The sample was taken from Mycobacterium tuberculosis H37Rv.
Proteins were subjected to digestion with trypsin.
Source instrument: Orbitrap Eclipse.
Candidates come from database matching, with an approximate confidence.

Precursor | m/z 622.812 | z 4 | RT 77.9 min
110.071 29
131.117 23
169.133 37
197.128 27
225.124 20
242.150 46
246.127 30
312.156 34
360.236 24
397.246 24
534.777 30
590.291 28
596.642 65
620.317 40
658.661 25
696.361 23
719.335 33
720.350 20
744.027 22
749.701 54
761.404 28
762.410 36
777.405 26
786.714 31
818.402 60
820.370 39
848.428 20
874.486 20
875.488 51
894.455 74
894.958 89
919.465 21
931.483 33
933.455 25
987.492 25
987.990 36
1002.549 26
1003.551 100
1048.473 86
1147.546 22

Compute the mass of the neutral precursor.
Result 2487.219 Da; calc: (m/z − 1.00728) × 4.

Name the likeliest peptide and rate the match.
IQC(+57.02)LGEPHATDVVHLVEDDGRK (99%)

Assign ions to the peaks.
mz,ion
894.958,y16++ iso1
894.455,y16++
596.642,y16+++
818.402,y7
749.701,y20+++
242.150,b2
987.990,y18++ iso1
719.335,y6
931.483,y8
534.777,y9++
110.071,H immonium
590.291,y5
777.405,y14++
658.661,y18+++
987.492,y18++
360.236,y3
696.361,y19+++
225.124,b2-NH3

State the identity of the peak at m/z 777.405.
mz=777.405; ion=y14++; description=the last 14 residues (ATDVVHLVEDDGRK), charge 2+